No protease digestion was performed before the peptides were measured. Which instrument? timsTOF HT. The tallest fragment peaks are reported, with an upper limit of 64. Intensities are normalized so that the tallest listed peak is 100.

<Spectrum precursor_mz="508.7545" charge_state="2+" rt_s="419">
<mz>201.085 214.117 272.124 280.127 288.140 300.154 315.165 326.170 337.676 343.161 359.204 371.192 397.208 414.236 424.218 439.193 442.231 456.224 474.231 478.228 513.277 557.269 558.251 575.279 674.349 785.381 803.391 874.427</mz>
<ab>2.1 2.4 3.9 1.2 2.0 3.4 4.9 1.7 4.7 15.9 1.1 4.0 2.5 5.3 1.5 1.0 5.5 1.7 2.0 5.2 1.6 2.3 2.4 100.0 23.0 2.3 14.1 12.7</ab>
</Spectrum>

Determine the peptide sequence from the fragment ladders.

The precursor appears at m/z 508.7545 with charge 2+; its neutral mass is 1015.494 Da.

y series (read from the C-terminus; start 19.018, water plus a proton):
y? 478.228: +459.210 = a gap of unknown composition
y? 575.279: +97.051 = P
y? 674.349: +99.070 = V
y? 803.391: +129.042 = E
y? 874.427: +71.036 = A
Remaining mass between the last y ion and MH+: 142.07 = a mass that would fit A + A

b ladder (N-terminus first), start = proton (1.007):
b? 214.117: +213.110 = tentatively G + R, or N + V, order unknown
b? 343.161: +129.044 = E
b? 442.231: +99.070 = V

These steps get as far as [142.07]AEVP[459.210], leaving the gaps open.

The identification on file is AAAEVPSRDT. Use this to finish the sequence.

Gap 142.07 -> AA (142.074)
Gap 459.210 -> SRDT (459.208)
Whole peptide: calculated 1015.493 Da, measured 1015.494.

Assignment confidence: 0.99
Ions assigned:
  201.085 int AE
  214.117 b(3)+
  272.124 int AAE
  288.140 y(5)++
  300.154 int AEV
  315.165 a(4)+
  326.170 int EVP
  337.676 y(6)++
  343.161 b(4)+
  371.192 int AAEV
  397.208 int AEVP
  414.236 a(5)+
  424.218 b(5)-H2O+
  442.231 b(5)+
  456.224 int PSRD
  478.228 y(4)+
  557.269 y(5)-H2O+
  558.251 y(5)-NH3+
  575.279 y(5)+
  674.349 y(6)+
  785.381 y(7)-H2O+
  803.391 y(7)+
  874.427 y(8)+